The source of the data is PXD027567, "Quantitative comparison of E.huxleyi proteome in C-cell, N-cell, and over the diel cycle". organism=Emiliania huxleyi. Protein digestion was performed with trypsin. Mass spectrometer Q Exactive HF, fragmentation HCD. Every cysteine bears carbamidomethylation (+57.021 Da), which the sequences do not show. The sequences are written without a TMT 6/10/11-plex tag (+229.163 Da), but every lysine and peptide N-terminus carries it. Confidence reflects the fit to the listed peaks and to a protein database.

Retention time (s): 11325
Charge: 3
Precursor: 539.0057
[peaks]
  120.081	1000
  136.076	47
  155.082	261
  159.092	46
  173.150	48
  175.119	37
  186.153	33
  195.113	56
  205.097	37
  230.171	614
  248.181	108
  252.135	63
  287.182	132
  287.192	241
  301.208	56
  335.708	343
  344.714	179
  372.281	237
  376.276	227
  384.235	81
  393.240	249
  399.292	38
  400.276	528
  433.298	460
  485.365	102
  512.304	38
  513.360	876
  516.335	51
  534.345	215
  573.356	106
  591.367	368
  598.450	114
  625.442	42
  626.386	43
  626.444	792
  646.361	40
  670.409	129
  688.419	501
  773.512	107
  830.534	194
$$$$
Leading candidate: GILLFGPPGTGK (confidence 0.98)
Mods: only the fixed ones
Elemental formula: C71[13C]8H129N15[15N]2O18
Calculated monoisotopic mass: 1613.9911 Da
Precursor error: +2.6 ppm
Bonds covered: 11 of 11
Residues the ladder does not order: none
Peak labels: 120.081 imm F; 155.082 int GP; 195.113 int PP; 205.097 int FG; 230.171 whole tag; 252.135 int GPP; 287.182 y4-H2O^2; 287.192 b1; 335.708 y5-H2O^2; 344.714 y5^2; 372.281 a2; 376.276 y1; 384.235 y6-H2O^2; 393.240 y6^2; 400.276 b2; 433.298 y2; 485.365 a3; 513.360 b3; 516.335 y3-H2O; 534.345 y3; 573.356 y4-H2O; 591.367 y4; 598.450 a4; 626.444 b4; 670.409 y5-H2O; 688.419 y5; 773.512 b5; 830.534 b6